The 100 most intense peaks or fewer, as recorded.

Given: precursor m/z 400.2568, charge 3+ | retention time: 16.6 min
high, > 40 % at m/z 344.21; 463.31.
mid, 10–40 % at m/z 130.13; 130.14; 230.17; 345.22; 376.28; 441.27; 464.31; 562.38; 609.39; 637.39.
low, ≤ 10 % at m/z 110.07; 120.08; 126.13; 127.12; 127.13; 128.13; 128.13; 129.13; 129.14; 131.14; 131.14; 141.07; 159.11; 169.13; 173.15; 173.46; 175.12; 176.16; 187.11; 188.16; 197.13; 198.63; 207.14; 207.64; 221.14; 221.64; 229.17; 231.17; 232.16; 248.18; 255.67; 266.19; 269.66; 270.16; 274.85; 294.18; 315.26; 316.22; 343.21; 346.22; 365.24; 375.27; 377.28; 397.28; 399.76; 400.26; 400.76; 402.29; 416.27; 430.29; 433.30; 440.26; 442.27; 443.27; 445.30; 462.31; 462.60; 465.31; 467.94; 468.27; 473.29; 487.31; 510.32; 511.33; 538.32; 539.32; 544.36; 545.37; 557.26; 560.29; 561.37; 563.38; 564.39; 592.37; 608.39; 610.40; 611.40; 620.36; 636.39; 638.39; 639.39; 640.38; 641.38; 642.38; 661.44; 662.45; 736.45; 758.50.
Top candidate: [+229.1629]-NPPVVSK[+229.1629] [very high]
PTMs: a TMT 6/10/11-plex tag on the N-terminus and a TMT 6/10/11-plex tag on K7
Molecular formula: C49[13C]8H97N11[15N]2O14
Precursor error: -0.1 ppm
Intensity explained: 86%
Backbone bonds with an ion: 6 of 6
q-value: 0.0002
Protein match: Bifunctional epoxide hydrolase 2 (EPHX2, P34913)
Protein positions: 548-554
Protein's organism: Homo sapiens
Neutral mass: 1197.749 Da
Labelled peaks: 126.13 reporter ion, 127.12 reporter ion, 127.13 reporter ion, 128.13 reporter ion, 128.13 reporter ion, 129.13 reporter ion, 129.14 reporter ion, 130.13 reporter ion, 130.14 reporter ion, 131.14 reporter ion, 131.14 reporter ion, 159.11 internal VS-CO, 169.13 internal PV-CO, 187.11 internal VS, 197.13 internal PV, 230.17 intact tag, 231.17 intact tag 13C, 232.16 y2++, 294.18 internal PPV, 316.22 a1, 344.21 b1, 345.22 b1 13C, 346.22 b1 13C2, 376.28 y1, 377.28 y1 13C, 400.26 precursor+++, 441.27 b2, 442.27 b2 13C, 443.27 b2 13C2, 445.30 y2-H2O, 463.31 y2, 464.31 y2 13C, 465.31 y2 13C2, 510.32 a3, 511.33 a3 13C, 538.32 b3, 539.32 b3 13C, 544.36 y3-H2O, 545.37 y3-H2O 13C, 562.38 y3, 563.38 y3 13C, 564.39 y3 13C2, 609.39 a4, 610.40 a4 13C, 611.40 a4 13C2, 620.36 b4-NH3, 637.39 b4, 638.39 b4 13C, 639.39 b4 13C2, 661.44 y4, 662.45 y4 13C, 736.45 b5, 758.50 y5

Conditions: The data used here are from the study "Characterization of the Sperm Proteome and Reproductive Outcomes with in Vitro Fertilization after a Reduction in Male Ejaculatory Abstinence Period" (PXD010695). Organism(s): Homo sapiens. The sample: material: sperm from semen; clinical group: normal. The protease used was trypsin. Instrument: Orbitrap Fusion; fragmentation: HCD.